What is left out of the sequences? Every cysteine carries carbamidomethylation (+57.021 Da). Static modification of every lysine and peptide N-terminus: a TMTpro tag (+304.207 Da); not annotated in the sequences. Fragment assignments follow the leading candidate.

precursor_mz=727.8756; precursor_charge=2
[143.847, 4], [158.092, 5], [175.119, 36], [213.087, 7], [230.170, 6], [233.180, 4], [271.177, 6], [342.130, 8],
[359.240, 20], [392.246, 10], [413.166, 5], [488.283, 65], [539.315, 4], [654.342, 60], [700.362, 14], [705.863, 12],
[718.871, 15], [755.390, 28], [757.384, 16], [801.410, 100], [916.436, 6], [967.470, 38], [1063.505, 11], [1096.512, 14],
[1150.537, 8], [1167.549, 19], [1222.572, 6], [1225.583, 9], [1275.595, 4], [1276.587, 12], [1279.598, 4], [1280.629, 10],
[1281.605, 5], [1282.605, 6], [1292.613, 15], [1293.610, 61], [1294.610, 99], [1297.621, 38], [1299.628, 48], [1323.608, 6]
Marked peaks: 158.092 is y1-NH3, 175.119 is y1, 213.087 is int. PD, 271.177 is y2-NH3, 342.130 is int. PDE, 359.240 is y3, 392.246 is b1, 413.166 is int. PDEA, 488.283 is y4, 539.315 is b2, 654.342 is b3, 700.362 is y6, 718.871 is precursor-H2O²⁺, 755.390 is b4, 801.410 is y7, 916.436 is y8, 967.470 is b6, 1063.505 is y9, 1096.512 is b7, 1167.549 is b8, 1280.629 is b9
Putative peptide: SFDTPDEAIR
Est. probability: 0.99
Could also be: nothing close
Modified residues: only the fixed ones | Bonds covered: 8 of 9 | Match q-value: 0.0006 | Termini: one end was not made by the enzyme | Order not fixed by the main ion series: P5-D6

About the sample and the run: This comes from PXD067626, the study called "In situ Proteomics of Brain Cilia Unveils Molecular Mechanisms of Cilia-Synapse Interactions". Origin (species): Mus musculus. Conditions of this sample: extract: streptavidin-enriched biotinylated proteins; fraction: fraction 1. Peptides were produced with trypsin as the protease. Method used for fragmentation: HCD.